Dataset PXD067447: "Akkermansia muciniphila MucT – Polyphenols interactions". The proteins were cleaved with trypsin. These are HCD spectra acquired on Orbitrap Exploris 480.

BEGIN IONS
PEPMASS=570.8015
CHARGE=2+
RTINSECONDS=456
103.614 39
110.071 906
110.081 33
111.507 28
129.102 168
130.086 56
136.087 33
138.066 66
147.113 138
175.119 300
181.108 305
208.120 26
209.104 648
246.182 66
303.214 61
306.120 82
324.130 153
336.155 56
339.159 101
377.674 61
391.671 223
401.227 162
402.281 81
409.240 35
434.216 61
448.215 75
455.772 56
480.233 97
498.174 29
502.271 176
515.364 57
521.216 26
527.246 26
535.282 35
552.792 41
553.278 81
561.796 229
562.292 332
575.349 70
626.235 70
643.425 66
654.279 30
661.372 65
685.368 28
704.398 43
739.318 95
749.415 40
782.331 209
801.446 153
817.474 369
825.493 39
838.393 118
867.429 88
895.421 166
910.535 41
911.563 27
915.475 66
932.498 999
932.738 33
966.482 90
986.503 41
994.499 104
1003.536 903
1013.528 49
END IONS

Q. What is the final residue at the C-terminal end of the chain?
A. Arginine, symbol R.

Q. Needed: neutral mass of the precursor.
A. 1139.588 Da, from (m/z − 1.00728) × 2.

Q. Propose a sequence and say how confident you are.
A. HADC(+71.04)QIVKR
Est. probability: 0.90

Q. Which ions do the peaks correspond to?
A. {"immonium H": 110.071, "y1": 175.119, "a2": 181.108, "b2": 209.104, "y2": 303.214, "b3-H2O": 306.120, "b3": 324.130, "y3": 402.281, "y6++": 409.240, "b4": 498.174, "y8++": 502.271, "y4": 515.364, "p-H2O++": 561.796, "p-NH3++": 562.292, "b5": 626.235, "y5": 643.425, "b6": 739.318, "y6": 817.474, "b7": 838.393, "y7-NH3": 915.475, "y7": 932.498, "b8": 966.482, "y8-NH3": 986.503, "y8": 1003.536}

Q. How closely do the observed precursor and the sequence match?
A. The calculated m/z is 570.8008, so the error is +1.3 ppm.